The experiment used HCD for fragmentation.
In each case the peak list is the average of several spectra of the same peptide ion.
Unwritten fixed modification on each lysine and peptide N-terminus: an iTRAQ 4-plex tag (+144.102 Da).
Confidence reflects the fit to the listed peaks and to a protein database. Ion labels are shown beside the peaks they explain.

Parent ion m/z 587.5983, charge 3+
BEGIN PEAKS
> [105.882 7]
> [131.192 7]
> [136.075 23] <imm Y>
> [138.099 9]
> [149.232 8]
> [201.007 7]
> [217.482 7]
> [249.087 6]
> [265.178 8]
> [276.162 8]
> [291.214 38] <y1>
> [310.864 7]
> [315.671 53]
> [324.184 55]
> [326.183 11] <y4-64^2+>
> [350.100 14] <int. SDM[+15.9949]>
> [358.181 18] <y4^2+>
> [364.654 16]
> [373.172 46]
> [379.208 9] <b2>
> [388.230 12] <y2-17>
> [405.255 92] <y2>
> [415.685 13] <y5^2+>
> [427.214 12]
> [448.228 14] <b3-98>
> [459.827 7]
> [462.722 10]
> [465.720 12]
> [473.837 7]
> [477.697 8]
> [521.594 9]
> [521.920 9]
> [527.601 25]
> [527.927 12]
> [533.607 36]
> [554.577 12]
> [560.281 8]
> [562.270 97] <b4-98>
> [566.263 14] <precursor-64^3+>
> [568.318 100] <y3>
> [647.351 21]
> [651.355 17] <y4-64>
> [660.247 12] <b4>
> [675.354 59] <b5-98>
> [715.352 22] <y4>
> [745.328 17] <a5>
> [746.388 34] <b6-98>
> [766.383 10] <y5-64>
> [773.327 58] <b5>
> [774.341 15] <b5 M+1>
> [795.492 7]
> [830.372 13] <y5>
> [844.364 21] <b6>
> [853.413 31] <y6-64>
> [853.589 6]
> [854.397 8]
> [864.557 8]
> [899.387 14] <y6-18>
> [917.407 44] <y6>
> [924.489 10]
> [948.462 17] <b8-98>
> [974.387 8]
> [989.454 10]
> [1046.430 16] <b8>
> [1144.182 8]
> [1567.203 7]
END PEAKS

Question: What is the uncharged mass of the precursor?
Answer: Subtract 1.00728 from the m/z and multiply the result by 3: 1759.773 Da.

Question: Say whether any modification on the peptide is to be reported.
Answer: Yes, it carries phosphorylation on S3 and oxidation on M9.

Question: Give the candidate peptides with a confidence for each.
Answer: {"SFS[+79.9663]NIASDM[+15.9949]YNK": "95%"}

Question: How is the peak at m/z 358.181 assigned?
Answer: Ion: y4^2+. m/z: 358.181. Corresponds to the last 4 residues (MYNK), charge 2+.